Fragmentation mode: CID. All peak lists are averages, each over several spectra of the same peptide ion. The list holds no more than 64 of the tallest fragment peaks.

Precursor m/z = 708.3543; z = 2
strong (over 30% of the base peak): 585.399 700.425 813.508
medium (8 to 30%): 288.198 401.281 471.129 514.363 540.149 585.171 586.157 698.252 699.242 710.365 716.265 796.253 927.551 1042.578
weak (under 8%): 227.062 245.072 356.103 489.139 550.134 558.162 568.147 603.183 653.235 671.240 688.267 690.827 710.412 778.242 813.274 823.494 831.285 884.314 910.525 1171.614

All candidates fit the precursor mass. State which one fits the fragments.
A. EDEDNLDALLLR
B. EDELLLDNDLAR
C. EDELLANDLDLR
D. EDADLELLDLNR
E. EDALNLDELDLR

Choice A, EDEDNLDALLLR.

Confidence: very high
Peak assignments: 227.062 -> b2-H2O; 245.072 -> b2; 288.198 -> y2; 356.103 -> b3-H2O; 401.281 -> y3; 471.129 -> b4-H2O; 489.139 -> b4; 514.363 -> y4; 585.171 -> b5-H2O; 585.399 -> y5; 586.157 -> b5-NH3; 603.183 -> b5; 688.267 -> a6; 698.252 -> b6-H2O; 699.242 -> b6-NH3; 700.425 -> y6; 716.265 -> b6; 813.274 -> b7-H2O; 813.508 -> y7; 831.285 -> b7; 884.314 -> b8-H2O; 910.525 -> y8-NH3; 927.551 -> y8; 1042.578 -> y9; 1171.614 -> y10